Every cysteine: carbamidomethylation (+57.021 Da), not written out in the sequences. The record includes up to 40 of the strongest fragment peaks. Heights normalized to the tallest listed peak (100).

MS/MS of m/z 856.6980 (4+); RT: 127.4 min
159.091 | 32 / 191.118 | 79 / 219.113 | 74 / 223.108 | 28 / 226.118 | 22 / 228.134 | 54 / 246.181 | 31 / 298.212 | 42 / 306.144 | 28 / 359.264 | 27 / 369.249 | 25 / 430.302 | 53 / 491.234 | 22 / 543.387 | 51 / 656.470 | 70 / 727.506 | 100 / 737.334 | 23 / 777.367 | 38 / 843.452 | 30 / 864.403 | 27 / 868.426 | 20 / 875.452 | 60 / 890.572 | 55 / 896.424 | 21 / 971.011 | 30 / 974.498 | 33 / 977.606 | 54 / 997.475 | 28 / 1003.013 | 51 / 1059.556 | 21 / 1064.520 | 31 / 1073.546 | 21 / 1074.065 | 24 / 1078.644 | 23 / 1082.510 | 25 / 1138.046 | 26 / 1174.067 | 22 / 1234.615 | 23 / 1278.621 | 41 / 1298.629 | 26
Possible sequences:
- FASPQLDHWPVPAGHQYTLEATSYALLALVK: confident
Explained intensity: 69%; Taxon: Salmo salar; Order taken from the database: F1-A2, P4-H8, P10-V11, P12-E20, V30-K31
Marked peaks:
m/z 159.09: Imm-W
m/z 191.12: a2
m/z 219.11: b2
m/z 226.12: internal PQ
m/z 246.18: y2
m/z 298.21: internal ALL
m/z 306.14: b3
m/z 359.26: y3
m/z 369.25: internal ALLA
m/z 430.30: y4
m/z 491.23: internal PAGHQ
m/z 543.39: y5
m/z 656.47: y6
m/z 727.51: y7
m/z 777.37: internal PQLDHW
m/z 843.45: y23^3+
m/z 868.43: a8
m/z 890.57: y8
m/z 896.42: b8
m/z 977.61: y9
m/z 1064.52: b19-H2O^2+
m/z 1078.64: y10
m/z 1082.51: b9
m/z 1138.05: b20^2+
m/z 1278.62: b11

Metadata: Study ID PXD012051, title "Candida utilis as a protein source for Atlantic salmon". Organism: Salmo salar. Experimental condition: material: blood plasma. Digestion of the proteins employed trypsin. For these measurements the instrument was Q Exactive.